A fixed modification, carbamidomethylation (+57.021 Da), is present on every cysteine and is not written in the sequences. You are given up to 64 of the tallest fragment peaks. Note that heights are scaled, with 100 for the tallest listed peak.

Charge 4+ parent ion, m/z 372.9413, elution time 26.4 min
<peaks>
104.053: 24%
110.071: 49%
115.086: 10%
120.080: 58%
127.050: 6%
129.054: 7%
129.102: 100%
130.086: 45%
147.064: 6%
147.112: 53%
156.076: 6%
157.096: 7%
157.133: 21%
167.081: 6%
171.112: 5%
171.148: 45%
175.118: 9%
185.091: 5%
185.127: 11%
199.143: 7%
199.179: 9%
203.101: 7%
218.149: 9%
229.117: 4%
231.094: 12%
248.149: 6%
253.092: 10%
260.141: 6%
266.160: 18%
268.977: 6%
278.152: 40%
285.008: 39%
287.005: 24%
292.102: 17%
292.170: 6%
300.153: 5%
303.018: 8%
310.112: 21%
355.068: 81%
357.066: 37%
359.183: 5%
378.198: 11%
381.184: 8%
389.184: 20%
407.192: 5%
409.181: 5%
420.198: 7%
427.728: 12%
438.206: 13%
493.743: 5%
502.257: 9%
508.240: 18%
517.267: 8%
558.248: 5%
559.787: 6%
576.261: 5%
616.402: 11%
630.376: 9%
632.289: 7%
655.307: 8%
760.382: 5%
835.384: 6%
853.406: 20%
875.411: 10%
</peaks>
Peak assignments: 104.053 (imm. M) | 110.071 (imm. H) | 120.080 (imm. F) | 129.102 (y1-H2O) | 130.086 (y1-NH3) | 147.112 (y1) | 171.148 (a2) | 199.143 (b2) | 260.141 (y2-H2O) | 278.152 (y2) | 310.112 (internal GDH) | 381.184 (internal DHK) | 389.184 (y3-H2O) | 407.192 (y3) | 409.181 (internal VGDH) | 438.206 (internal GDHK) | 508.240 (y4) | 559.787 (y9++) | 576.261 (internal PTFTE) | 655.307 (y5) | 853.406 (y7)
Proposed sequence: VVGDHKPTFTEMK
Confidence in the match: almost certain
Alternatives: none found
Modifications: none; Formula: C66H105N17O20S; Precursor error: -5.5 ppm; Intensity explained: 52%; Source protein: Putative regulatory protein FmdB zinc ribbon domain-containing protein (NITMOv2_1099, A0A0K2G9B5); Residues: 49-61; Precursor neutral mass: 1487.736 Da

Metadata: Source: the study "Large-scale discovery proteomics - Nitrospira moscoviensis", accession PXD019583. The sample comes from Nitrospira moscoviensis. The sample: run type: fraction series; strain: M-1; genome: NZ_CP011801.1; material: cells; medium: NOB mineral salts medium with nitrite; setting: membrane bioreactor, steady state; extract: soluble protein fraction, high pH reversed-phase fractionated; fraction: high pH fraction 4. Enzymatic digestion was performed using trypsin. For these measurements the instrument was Q Exactive.